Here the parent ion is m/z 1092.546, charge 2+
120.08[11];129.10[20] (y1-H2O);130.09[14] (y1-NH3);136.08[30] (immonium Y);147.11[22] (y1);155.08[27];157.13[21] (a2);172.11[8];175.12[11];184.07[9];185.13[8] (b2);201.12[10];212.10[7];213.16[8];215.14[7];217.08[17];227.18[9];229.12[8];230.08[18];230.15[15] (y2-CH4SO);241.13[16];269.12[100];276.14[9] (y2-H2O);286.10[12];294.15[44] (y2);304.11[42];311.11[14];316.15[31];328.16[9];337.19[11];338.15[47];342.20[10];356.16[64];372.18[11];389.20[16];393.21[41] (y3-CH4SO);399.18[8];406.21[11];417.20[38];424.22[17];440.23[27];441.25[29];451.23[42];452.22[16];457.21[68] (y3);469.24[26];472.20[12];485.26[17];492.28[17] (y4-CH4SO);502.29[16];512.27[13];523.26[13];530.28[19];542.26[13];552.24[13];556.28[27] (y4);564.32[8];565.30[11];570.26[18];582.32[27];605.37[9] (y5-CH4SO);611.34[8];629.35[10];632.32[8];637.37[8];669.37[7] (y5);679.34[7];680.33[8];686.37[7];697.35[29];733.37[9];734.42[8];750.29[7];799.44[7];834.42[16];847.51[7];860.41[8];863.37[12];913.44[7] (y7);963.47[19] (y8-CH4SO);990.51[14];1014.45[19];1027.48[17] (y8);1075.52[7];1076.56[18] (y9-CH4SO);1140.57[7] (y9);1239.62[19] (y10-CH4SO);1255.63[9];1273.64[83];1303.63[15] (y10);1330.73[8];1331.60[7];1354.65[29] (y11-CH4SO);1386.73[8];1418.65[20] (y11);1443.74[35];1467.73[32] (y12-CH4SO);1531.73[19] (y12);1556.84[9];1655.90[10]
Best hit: ALPGNSIIDYLNDELVYM(ox)K
Certainty: 99%
Lower-ranked matches: nothing close
Modified residues: oxidation on M18; Theoretical neutral mass: 2183.0820 Da; Share of listed intensity explained: 30%; Cleavages seen: 12 of 18; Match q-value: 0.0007

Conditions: Organisms in this study: Spodoptera frugiperda and Trichoplusia ni. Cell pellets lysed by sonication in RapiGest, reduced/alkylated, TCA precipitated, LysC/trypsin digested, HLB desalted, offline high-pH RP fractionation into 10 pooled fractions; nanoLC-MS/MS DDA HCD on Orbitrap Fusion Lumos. The sample: strain: Sf21; material: cells; extract: tryptic peptides, high pH reversed-phase prefractionated; method: MaxQuant Andromeda peak list, HCD FTMS. Proteins were subjected to digestion with trypsin. Multiply charged fragments may be listed at their singly charged m/z, since the data were charge-deconvoluted.